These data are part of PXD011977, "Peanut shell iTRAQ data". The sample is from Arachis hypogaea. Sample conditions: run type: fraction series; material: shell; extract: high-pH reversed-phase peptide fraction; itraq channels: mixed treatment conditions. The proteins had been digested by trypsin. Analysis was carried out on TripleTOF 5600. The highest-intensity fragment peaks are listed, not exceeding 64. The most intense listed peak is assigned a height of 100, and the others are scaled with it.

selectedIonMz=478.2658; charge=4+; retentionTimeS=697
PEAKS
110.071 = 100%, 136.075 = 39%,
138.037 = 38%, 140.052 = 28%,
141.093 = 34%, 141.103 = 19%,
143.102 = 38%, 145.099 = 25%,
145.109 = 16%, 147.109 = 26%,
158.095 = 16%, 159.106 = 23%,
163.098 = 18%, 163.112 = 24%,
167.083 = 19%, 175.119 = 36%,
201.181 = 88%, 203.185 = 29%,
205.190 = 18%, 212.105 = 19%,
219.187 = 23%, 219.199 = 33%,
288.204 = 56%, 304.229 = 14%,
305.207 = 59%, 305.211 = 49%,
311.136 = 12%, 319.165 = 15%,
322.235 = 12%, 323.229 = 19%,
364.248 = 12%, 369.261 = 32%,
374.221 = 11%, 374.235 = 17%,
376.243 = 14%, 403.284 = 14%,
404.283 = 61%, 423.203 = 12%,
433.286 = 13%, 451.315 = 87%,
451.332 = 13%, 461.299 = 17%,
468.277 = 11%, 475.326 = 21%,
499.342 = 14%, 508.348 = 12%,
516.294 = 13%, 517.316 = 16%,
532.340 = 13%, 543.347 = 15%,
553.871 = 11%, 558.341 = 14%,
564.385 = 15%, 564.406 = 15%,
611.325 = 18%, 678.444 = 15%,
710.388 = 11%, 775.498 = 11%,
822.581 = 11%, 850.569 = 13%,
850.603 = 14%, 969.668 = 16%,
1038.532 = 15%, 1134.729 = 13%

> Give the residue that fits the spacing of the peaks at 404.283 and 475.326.
The two peaks differ by 71.043; this matches alanine (A), residue mass 71.037.

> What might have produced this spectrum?
[iTRAQ8plex]-VATPAQAQEVHADLR [0.99]

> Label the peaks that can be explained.
- immonium H, 110.07
- y1-NH3, 158.10
- y1, 175.12
- y2, 288.20
- intact tag, 305.21
- b1, 404.28
- b2, 475.33
- y5, 611.33
- y6, 710.39
- y9, 1038.53

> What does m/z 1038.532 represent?
Peak m/z 1038.532 -> y9: the last 9 residues (AQEVHADLR), charge 1+.

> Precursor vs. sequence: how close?
The error is +0.9 ppm relative to the theoretical m/z of 478.2654.